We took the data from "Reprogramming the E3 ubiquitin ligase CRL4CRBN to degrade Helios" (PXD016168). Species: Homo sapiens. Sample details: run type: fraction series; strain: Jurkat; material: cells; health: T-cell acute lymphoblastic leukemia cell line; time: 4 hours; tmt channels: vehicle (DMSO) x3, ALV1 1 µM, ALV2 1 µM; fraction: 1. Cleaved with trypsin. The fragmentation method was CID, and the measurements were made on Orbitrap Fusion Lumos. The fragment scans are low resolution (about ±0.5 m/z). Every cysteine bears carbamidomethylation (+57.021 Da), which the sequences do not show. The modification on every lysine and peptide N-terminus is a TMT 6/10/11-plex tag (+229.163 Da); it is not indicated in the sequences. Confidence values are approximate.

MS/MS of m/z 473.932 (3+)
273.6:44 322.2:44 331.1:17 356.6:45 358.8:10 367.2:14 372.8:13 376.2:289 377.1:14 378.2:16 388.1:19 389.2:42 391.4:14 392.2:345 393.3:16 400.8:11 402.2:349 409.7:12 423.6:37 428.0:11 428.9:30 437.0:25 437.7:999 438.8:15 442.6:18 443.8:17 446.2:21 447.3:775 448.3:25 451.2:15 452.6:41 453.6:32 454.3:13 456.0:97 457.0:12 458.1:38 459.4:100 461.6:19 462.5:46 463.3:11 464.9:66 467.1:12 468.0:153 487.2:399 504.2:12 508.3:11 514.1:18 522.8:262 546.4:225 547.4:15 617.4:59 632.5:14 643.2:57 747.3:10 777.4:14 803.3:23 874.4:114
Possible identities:
1. HFECAVAK - firm
Formula: C58[13C]8H104N14[15N]2O16S | Protein: Kelch repeat and BTB domain-containing protein 8 (KBTBD8, Q8NFY9) | Measured neutral mass: 1418.774 Da | Order not fixed by the main ion series: H1-E3
Interpreted peaks:
437.7 b(5)^2+
447.3 y(2)
487.2 b(6)^2+
402.2 b(4)^2+
376.2 y(1)
522.8 b(7)^2+
546.4 y(3)
468.0 prec-18^3+
874.4 b(5)
617.4 y(4)
643.2 b(3)
273.6 y(3)^2+
322.2 b(3)^2+
389.2 y(5)^2+
428.9 b(5)-18^2+
448.3 y(2) isotope
803.3 b(4)
547.4 y(3) isotope
377.1 y(1) isotope